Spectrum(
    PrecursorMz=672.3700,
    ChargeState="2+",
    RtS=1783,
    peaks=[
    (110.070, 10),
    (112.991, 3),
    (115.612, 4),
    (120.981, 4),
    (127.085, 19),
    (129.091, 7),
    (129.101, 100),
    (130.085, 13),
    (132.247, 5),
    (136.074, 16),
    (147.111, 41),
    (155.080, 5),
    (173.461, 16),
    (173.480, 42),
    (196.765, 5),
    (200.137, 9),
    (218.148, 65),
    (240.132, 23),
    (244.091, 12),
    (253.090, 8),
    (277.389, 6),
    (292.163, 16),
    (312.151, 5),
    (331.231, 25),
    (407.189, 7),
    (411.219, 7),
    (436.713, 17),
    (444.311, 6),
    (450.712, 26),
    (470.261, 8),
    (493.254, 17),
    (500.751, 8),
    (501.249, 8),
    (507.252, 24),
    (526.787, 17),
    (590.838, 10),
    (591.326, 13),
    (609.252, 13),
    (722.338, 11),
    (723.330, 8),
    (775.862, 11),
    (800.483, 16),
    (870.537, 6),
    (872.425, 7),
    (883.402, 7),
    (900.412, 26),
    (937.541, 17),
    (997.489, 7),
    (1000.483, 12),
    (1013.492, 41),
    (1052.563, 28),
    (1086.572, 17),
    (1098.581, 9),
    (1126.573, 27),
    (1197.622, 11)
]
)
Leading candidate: YKDHENIIIAK 0.99
Modifications: none
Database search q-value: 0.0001
Taxon: Labeo rohita
Observed mass: 1342.725 Da
Order not fixed by the main ion series: E5-I7
Labelled peaks: 110.070 imm(H), 129.101 y1-H2O, 130.085 y1-NH3, 136.074 imm(Y), 147.111 y1, 200.137 y2-H2O, 218.148 y2, 244.091 internal-EN, 253.090 internal-DH, 292.163 b2, 331.231 y3, 407.189 b3, 444.311 y4, 450.712 b7^2+, 470.261 internal-ENII, 507.252 b8^2+, 526.787 y9^2+, 590.838 y10^2+, 800.483 y7, 872.425 a7, 900.412 b7, 937.541 y8, 1013.492 b8, 1052.563 y9, 1098.581 a9, 1126.573 b9, 1197.622 b10

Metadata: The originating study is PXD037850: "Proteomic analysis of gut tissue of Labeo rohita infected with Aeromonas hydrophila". The sample under study is from Labeo rohita. Sample conditions: material: intestine tissue; treatment: vehicle (PBS injection); time: 48 hours post infection. Digest: trypsin. Instrument used: Orbitrap Fusion. Fragmentation used: HCD.